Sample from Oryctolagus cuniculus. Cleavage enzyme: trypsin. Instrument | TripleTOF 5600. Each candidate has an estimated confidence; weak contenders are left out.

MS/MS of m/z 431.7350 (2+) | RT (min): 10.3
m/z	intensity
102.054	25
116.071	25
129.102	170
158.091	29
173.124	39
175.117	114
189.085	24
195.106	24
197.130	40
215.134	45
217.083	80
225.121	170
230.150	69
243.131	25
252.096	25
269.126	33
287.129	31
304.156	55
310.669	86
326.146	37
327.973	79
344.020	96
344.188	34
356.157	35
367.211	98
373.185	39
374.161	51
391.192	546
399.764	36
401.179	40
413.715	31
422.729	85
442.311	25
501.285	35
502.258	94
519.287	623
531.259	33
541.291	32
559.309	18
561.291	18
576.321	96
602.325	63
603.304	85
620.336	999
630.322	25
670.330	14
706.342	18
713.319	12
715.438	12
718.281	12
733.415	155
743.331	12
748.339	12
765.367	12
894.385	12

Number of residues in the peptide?
7 amino acid residues.

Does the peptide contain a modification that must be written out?
Modified: yes (acetylation on the N-terminus).

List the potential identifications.
(ac)-SLTKSER
Match confidence: high, 99%

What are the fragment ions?
102.054 a1 | 158.091 y1-NH3 | 175.117 y1 | 215.134 a2 | 225.121 b2-H2O | 230.150 TK internal | 243.131 b2 | 287.129 y2-NH3 | 304.156 y2 | 310.669 y5^2 | 344.188 b3 | 367.211 y6^2 | 373.185 y3-H2O | 374.161 y3-NH3 | 391.192 y3 | 422.729 precursor-H2O^2 | 501.285 y4-H2O | 502.258 y4-NH3 | 519.287 y4 | 541.291 b5-H2O | 559.309 b5 | 602.325 y5-H2O | 603.304 y5-NH3 | 620.336 y5 | 670.330 b6-H2O | 733.415 y6